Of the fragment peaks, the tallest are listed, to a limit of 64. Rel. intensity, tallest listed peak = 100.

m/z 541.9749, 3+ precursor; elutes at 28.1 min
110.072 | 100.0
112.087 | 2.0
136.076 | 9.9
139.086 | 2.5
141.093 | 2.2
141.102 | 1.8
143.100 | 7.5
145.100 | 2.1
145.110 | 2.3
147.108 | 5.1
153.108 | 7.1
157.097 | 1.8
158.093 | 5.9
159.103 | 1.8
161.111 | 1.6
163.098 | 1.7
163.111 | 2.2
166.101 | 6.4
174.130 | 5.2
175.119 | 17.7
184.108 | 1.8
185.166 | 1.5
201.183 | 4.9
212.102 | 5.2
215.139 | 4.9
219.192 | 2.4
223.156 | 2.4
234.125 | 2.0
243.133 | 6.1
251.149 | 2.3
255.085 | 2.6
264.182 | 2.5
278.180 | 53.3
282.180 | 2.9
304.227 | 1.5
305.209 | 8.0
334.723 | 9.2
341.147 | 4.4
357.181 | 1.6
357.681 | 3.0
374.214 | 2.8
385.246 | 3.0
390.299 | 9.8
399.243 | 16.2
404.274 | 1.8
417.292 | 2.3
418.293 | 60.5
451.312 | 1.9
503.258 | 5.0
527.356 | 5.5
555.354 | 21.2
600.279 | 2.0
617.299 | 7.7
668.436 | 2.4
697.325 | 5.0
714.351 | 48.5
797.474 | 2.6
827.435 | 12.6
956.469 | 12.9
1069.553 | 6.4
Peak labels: no assignments
What it could be: not identified
Neutral mass: 1622.903 Da

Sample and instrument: Enzyme used for proteolysis: trypsin. The data come from Q Exactive.